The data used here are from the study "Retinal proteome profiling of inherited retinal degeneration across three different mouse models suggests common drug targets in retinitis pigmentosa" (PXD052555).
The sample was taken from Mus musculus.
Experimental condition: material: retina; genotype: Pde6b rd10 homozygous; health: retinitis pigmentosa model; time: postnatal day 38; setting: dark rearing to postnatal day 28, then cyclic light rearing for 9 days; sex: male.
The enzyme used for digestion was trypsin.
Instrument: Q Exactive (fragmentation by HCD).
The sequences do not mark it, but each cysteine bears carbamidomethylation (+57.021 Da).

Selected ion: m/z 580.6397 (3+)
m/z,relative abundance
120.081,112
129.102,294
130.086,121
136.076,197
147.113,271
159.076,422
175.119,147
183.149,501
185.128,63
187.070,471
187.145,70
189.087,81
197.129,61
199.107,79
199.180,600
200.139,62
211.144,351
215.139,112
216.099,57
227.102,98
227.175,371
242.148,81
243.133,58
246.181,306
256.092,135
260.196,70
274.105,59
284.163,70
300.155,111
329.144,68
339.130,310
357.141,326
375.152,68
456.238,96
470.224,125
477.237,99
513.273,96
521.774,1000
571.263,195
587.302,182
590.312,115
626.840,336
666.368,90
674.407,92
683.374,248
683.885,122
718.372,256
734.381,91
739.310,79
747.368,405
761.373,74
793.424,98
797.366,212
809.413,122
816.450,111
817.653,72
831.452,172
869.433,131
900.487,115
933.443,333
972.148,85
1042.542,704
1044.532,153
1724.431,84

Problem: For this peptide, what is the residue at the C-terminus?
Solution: K, that is, lysine.

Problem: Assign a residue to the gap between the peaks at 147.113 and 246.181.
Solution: The gap comes to 99.068. The residue that fits is valine (V), residue mass 99.068.

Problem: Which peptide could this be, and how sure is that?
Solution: DASTIPIPETKPEDVK
Chance of being right: 0.99

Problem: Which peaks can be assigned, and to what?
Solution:
  521.774 y9++
  1042.542 y9
  187.070 b2
  159.076 a2
  626.840 y11++
  357.141 b4-H2O
  246.181 y2
  129.102 y1-H2O
  147.113 y1
  683.374 y12++
  587.302 y5
  256.092 b3-H2O
  470.224 b5-H2O
  130.086 y1-NH3
  816.450 y7
  375.152 b4
  274.105 b3

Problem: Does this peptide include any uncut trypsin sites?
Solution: No missed sites.

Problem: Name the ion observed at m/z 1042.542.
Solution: m/z 1042.542 corresponds to y9, i.e. the last 9 residues (PETKPEDVK), charge 1+.

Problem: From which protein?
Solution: High mobility group nucleosome-binding domain-containing protein 5 (Hmgn5, Q9JL35), residues 54 to 69.